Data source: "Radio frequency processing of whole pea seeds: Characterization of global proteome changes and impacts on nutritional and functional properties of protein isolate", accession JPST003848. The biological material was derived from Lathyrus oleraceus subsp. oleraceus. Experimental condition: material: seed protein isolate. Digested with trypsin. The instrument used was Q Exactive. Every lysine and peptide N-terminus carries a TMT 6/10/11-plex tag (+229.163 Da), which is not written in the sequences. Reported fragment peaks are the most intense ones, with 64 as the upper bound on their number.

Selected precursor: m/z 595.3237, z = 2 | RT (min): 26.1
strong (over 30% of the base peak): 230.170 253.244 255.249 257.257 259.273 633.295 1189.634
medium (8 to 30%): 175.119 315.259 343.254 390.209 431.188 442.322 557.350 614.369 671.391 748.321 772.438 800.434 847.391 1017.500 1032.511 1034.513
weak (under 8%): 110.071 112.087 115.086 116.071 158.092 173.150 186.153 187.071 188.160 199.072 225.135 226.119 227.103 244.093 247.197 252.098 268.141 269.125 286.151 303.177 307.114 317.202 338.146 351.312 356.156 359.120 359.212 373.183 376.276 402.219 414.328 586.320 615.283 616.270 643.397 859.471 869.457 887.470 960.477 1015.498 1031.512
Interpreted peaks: 175.12 [y1], 303.18 [y2], 390.21 [y3], 633.30 [y6], 748.32 [y7], 847.39 [y8], 343.25 [b1], 442.32 [b2], 557.35 [b3], 614.37 [b4], 671.39 [b5], 800.43 [b6], 887.47 [b7], 158.09 [y1-17], 286.15 [y2-17], 373.18 [y3-17], 615.28 [y6-18], 616.27 [y6-17], 869.46 [b7-18], 315.26 [a1], 414.33 [a2], 643.40 [a5], 772.44 [a6], 859.47 [a7], 586.32 [prec-18^2+], 1189.63 [prec], 244.09 [int(GGE)], 359.12 [int(DGGE)], 112.09 [Imm-R-17], 230.17 [whole tag]
Assignment: LVDGGESQR
Estimated probability: 99%
Modified residues: only the fixed ones | Chemical formula: C46[13C]4H85N14[15N]O18 | Calculated mass: 1188.6302 Da | Explained intensity: 53% | Protein: UDP-glucuronate decarboxylase (KIW84_074518, A0A9D4VSL6) | Location: 253-261 | Measured neutral mass: 1188.633 Da | Stretches of unproven order: none